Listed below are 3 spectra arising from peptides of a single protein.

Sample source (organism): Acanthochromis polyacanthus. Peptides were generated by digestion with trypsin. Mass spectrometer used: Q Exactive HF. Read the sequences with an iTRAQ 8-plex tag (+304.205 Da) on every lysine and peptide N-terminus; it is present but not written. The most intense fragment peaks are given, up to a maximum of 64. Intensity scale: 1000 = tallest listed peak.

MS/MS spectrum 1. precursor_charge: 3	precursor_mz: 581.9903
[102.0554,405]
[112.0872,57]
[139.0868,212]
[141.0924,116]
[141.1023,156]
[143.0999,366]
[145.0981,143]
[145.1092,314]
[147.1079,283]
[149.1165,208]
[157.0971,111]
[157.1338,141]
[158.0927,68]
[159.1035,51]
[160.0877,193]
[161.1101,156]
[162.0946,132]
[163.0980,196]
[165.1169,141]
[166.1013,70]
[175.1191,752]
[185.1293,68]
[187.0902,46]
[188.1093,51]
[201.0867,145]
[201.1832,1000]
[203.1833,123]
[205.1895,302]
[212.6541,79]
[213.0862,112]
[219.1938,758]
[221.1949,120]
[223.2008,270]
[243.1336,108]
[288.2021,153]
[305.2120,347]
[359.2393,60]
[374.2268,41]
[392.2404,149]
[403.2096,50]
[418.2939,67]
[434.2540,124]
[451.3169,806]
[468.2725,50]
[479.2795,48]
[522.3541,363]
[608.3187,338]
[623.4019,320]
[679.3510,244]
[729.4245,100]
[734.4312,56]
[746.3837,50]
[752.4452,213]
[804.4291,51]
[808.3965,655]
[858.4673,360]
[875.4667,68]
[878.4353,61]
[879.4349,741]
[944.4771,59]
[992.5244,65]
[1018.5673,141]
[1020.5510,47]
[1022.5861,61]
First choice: SSEAEAIETAK [firm, 99%]
Fragment annotation:
[102.0554,405] immonium E
[112.0872,57] none
[139.0868,212] none
[141.0924,116] none
[141.1023,156] none
[143.0999,366] none
[145.0981,143] none
[145.1092,314] none
[147.1079,283] none
[149.1165,208] none
[157.0971,111] none
[157.1338,141] none
[158.0927,68] none
[159.1035,51] none
[160.0877,193] none
[161.1101,156] none
[162.0946,132] none
[163.0980,196] none
[165.1169,141] none
[166.1013,70] none
[175.1191,752] none
[185.1293,68] none
[187.0902,46] none
[188.1093,51] none
[201.0867,145] none
[201.1832,1000] none
[203.1833,123] none
[205.1895,302] none
[212.6541,79] none
[213.0862,112] none
[219.1938,758] none
[221.1949,120] none
[223.2008,270] none
[243.1336,108] none
[288.2021,153] none
[305.2120,347] tag ion
[359.2393,60] none
[374.2268,41] none
[392.2404,149] b1
[403.2096,50] none
[418.2939,67] none
[434.2540,124] none
[451.3169,806] y1
[468.2725,50] none
[479.2795,48] b2
[522.3541,363] y2
[608.3187,338] b3
[623.4019,320] y3
[679.3510,244] b4
[729.4245,100] none
[734.4312,56] y4-H2O
[746.3837,50] none
[752.4452,213] y4
[804.4291,51] none
[808.3965,655] b5
[858.4673,360] none
[875.4667,68] none
[878.4353,61] none
[879.4349,741] b6
[944.4771,59] none
[992.5244,65] b7
[1018.5673,141] none
[1020.5510,47] none
[1022.5861,61] none

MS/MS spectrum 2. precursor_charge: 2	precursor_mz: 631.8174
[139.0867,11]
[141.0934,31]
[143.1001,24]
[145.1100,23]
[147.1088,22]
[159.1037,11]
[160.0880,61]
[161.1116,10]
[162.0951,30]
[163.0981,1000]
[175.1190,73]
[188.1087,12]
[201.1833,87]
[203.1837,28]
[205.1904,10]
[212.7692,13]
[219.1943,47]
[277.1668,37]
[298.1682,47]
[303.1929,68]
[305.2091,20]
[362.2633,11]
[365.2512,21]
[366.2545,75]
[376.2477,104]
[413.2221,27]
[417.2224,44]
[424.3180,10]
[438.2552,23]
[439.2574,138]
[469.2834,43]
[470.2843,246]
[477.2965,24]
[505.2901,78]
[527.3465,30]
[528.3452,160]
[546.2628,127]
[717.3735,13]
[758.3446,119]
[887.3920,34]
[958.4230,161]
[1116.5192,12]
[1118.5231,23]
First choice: AEPDEGNAR [firm, 99%]
Fragment annotation:
[139.0867,11] none
[141.0934,31] none
[143.1001,24] none
[145.1100,23] none
[147.1088,22] none
[159.1037,11] none
[160.0880,61] none
[161.1116,10] none
[162.0951,30] none
[163.0981,1000] none
[175.1190,73] y1
[188.1087,12] none
[201.1833,87] none
[203.1837,28] none
[205.1904,10] none
[212.7692,13] none
[219.1943,47] none
[277.1668,37] none
[298.1682,47] none
[303.1929,68] none
[305.2091,20] none
[362.2633,11] none
[365.2512,21] none
[366.2545,75] none
[376.2477,104] b1
[413.2221,27] none
[417.2224,44] y4
[424.3180,10] none
[438.2552,23] none
[439.2574,138] none
[469.2834,43] none
[470.2843,246] none
[477.2965,24] a2
[505.2901,78] b2
[527.3465,30] none
[528.3452,160] none
[546.2628,127] y5
[717.3735,13] b4
[758.3446,119] y7
[887.3920,34] y8
[958.4230,161] none
[1116.5192,12] none
[1118.5231,23] none

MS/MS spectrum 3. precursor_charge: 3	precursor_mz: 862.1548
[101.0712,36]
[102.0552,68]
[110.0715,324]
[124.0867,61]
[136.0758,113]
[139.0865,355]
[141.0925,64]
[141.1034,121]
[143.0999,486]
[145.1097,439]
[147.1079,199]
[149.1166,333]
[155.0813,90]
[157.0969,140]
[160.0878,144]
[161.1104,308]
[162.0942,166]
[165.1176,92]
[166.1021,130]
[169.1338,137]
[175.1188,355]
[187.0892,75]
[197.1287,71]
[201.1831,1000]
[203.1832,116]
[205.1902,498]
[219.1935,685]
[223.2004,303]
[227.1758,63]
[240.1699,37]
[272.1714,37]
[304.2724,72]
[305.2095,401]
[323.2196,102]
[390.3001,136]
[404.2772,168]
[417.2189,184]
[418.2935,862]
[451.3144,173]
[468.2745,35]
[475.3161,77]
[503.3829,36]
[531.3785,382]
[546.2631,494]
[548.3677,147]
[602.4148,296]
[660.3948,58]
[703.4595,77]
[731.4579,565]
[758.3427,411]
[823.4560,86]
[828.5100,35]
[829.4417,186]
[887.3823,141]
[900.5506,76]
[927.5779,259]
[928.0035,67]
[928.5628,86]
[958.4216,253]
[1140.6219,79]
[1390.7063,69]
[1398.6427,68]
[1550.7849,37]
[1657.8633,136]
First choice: LLAEPVPGIKAEPDEGNAR [firm, 99%]
Fragment annotation:
[101.0712,36] none
[102.0552,68] immonium E
[110.0715,324] none
[124.0867,61] none
[136.0758,113] none
[139.0865,355] none
[141.0925,64] none
[141.1034,121] none
[143.0999,486] none
[145.1097,439] none
[147.1079,199] none
[149.1166,333] none
[155.0813,90] none
[157.0969,140] none
[160.0878,144] none
[161.1104,308] none
[162.0942,166] none
[165.1176,92] none
[166.1021,130] none
[169.1338,137] none
[175.1188,355] y1
[187.0892,75] none
[197.1287,71] none
[201.1831,1000] none
[203.1832,116] none
[205.1902,498] none
[219.1935,685] none
[223.2004,303] none
[227.1758,63] none
[240.1699,37] none
[272.1714,37] none
[304.2724,72] none
[305.2095,401] tag ion
[323.2196,102] none
[390.3001,136] a1
[404.2772,168] none
[417.2189,184] y4
[418.2935,862] b1
[451.3144,173] none
[468.2745,35] none
[475.3161,77] none
[503.3829,36] a2
[531.3785,382] b2
[546.2631,494] y5
[548.3677,147] none
[602.4148,296] b3
[660.3948,58] none
[703.4595,77] a4
[731.4579,565] b4
[758.3427,411] y7
[823.4560,86] none
[828.5100,35] b5
[829.4417,186] y13^2
[887.3823,141] y8
[900.5506,76] none
[927.5779,259] b6
[928.0035,67] none
[928.5628,86] none
[958.4216,253] y9
[1140.6219,79] none
[1390.7063,69] y10
[1398.6427,68] none
[1550.7849,37] none
[1657.8633,136] y13

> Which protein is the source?
Ubiquitin-conjugating enzyme E2Nb (A0A3Q1FFA2).

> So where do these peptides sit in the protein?
LLAEPVPGIKAEPDEGNAR (15-33), AEPDEGNAR (25-33), SSEAEAIETAK (131-141).

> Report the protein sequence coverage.
Sequence coverage: 30/154 residues, 19%.